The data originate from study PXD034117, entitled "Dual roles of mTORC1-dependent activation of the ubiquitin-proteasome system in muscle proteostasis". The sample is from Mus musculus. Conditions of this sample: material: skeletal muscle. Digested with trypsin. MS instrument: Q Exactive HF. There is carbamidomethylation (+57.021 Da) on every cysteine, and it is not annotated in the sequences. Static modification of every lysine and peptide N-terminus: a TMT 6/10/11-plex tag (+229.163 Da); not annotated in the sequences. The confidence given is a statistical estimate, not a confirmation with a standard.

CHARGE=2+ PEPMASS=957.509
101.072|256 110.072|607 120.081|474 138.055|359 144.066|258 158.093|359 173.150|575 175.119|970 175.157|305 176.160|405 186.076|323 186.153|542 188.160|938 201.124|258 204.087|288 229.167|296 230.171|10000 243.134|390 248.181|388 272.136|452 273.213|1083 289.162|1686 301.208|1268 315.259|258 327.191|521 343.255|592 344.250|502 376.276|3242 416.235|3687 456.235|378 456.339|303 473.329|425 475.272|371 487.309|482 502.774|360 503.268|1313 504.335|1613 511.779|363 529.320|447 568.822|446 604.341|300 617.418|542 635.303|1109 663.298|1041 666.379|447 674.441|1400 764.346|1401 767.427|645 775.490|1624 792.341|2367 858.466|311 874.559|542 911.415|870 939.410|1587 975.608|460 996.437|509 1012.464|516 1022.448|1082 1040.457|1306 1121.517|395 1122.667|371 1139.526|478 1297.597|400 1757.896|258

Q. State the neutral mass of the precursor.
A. Multiplying (m/z − 1.00728) by 2 gives a neutral mass of 1913.003 Da.

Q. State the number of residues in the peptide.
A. Its length is 13 residues.

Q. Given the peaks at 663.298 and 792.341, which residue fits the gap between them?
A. The residue matching the gap of 129.043 is glutamate (E), residue mass 129.043.

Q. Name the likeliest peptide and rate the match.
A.
* ADSCEFTVTGLQK (very strong, 99%)

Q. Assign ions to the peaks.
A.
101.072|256[imm. Q] 110.072|607[?] 120.081|474[imm. F] 138.055|359[?] 144.066|258[?] 158.093|359[?] 173.150|575[?] 175.119|970[?] 175.157|305[?] 176.160|405[?] 186.076|323[?] 186.153|542[?] 188.160|938[?] 201.124|258[int. TV] 204.087|288[?] 229.167|296[?] 230.171|10000[tag ion] 243.134|390[?] 248.181|388[?] 272.136|452[?] 273.213|1083[a1] 289.162|1686[?] 301.208|1268[b1] 315.259|258[?] 327.191|521[?] 343.255|592[?] 344.250|502[?] 376.276|3242[y1] 416.235|3687[b2] 456.235|378[?] 456.339|303[?] 473.329|425[?] 475.272|371[a3] 487.309|482[y2-NH3] 502.774|360[?] 503.268|1313[b3] 504.335|1613[y2] 511.779|363[?] 529.320|447[?] 568.822|446[?] 604.341|300[?] 617.418|542[y3] 635.303|1109[a4] 663.298|1041[b4] 666.379|447[?] 674.441|1400[y4] 764.346|1401[a5] 767.427|645[?] 775.490|1624[y5] 792.341|2367[b5] 858.466|311[?] 874.559|542[y6] 911.415|870[a6] 939.410|1587[b6] 975.608|460[y7] 996.437|509[?] 1012.464|516[a7] 1022.448|1082[b7-H2O] 1040.457|1306[b7] 1121.517|395[b8-H2O] 1122.667|371[y8] 1139.526|478[b8] 1297.597|400[b10] 1757.896|258[?]